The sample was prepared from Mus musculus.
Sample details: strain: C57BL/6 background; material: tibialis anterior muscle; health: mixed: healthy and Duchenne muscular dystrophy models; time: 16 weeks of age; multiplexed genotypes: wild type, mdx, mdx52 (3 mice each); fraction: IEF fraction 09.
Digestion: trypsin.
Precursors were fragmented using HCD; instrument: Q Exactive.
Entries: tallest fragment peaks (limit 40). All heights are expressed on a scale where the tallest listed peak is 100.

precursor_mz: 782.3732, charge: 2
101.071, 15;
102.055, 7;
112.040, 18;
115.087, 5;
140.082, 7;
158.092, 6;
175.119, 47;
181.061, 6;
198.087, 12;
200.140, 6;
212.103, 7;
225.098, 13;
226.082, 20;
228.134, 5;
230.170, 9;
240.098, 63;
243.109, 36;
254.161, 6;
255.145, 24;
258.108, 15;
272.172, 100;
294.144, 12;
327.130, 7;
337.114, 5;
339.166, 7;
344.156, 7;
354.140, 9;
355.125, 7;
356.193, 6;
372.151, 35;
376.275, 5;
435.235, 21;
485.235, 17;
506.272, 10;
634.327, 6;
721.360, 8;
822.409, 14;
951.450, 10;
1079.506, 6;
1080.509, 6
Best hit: [Acetyl]-SQNLQETSQAYPR
Confidence: confident
Close rivals: -
Modified residues: acetylation on the N-terminus
Matched intensity: 79%
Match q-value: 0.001
Taxon: Mus musculus
Neutral mass: 1562.732 Da
Residues the ladder does not order: S1-Q2
Annotated peaks: 101.07 -> imm Q | 102.06 -> a1 | 158.09 -> y1-NH3 | 175.12 -> y1 | 200.14 -> internal-NL-CO | 228.13 -> internal-NL | 240.10 -> b2-H2O | 243.11 -> internal-QN | 254.16 -> y2-H2O | 255.15 -> y2-NH3 | 258.11 -> b2 | 272.17 -> y2 | 344.16 -> a3 | 354.14 -> b3-H2O | 355.13 -> b3-NH3 | 356.19 -> internal-QNL | 372.15 -> b3 | 435.24 -> y3 | 485.24 -> b4 | 506.27 -> y4 | 634.33 -> y5 | 721.36 -> y6 | 822.41 -> y7 | 951.45 -> y8 | 1079.51 -> y9 | 1080.51 -> y9 13C